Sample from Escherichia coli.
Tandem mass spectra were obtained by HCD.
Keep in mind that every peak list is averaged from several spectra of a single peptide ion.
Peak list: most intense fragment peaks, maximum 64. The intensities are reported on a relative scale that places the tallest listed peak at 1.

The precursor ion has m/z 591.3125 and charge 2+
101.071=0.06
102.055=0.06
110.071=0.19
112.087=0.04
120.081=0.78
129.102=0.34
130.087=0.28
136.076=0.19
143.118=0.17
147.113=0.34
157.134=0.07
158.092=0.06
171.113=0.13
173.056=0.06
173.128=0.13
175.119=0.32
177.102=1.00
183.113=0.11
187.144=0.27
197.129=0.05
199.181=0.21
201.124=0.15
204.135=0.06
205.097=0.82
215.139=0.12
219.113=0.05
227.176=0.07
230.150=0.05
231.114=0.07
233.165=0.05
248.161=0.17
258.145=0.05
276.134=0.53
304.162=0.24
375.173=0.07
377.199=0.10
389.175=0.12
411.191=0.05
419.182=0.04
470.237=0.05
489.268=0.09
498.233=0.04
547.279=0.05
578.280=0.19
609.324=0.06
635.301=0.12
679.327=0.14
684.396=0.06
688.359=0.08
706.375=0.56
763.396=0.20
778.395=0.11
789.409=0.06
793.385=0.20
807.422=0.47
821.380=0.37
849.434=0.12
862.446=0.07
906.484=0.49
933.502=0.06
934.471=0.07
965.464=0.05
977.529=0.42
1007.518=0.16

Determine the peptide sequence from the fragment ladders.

Precursor at m/z 591.3125 and 2+, hence neutral mass 1180.610 Da.

Reading the y ions from the C-terminus, with water plus a proton (19.018) as the start:
y1 147.113: +128.095 = K
y2 248.161: +101.048 = T
y(n) 609.324: +361.163 = a gap (residues unknown)
y(n) 706.375: +97.051 = P
y(n) 807.422: +101.047 = T
y(n) 906.484: +99.062 = V
y(n) 977.529: +71.045 = A
Last y ion to MH+: 204.09 = a gap that may be F + G (this step gives no order)

From the N-terminus, the b series, with one proton (1.007) as its origin:
b2 205.097: +204.090 = a gap that may be F + G (this step gives no order)
b3 276.134: +71.037 = A
b(n) 821.380: +545.246 = a gap (residues unknown)
b(n) 934.471: +113.091 = L/I
Whole peptide (MH+, less water) minus the last b ion: 229.14 = a gap that may be K + T (this step gives no order)

Joining the ladders at b 821.380 and y 609.324: 248.08 = a gap that may be M(+15.99) + T (this step gives no order)

Combined: <gap 204.090>AVTP<gap 248.08>LTK. These steps give only the mass of each gap. Any L could be I.

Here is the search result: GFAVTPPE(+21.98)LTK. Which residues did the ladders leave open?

The gap of 204.090 is GF, calculated 204.090.
The gap of 248.08 is PE(+21.98), calculated 248.077.
Peptide mass: 1180.610 Da (calculated).

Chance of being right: 99%
Fragment matches: a2 at 177.102 | b2 at 205.097 | Imm-F at 120.081 | y6 at 706.375 | b3 at 276.134 | y8 at 906.484 | y7 at 807.422 | y9 at 977.529 | b8 at 821.380 | y1 at 147.113 | y1-18 at 129.102 | y1-17 at 130.087 | int LT-28 at 187.144 | a8 at 793.385 | int AV-28 at 143.118 | y2 at 248.161 | int VT at 201.124 | int VT-28 at 173.128 | int AV at 171.113 | int LT at 215.139 | int VT-18 at 183.113 | y9^2 at 489.268 | y6-18 at 688.359 | b9 at 934.471 | y7-18 at 789.409 | y5 at 609.324 | int FA at 219.113 | int LT-18 at 197.129 | y2-18 at 230.150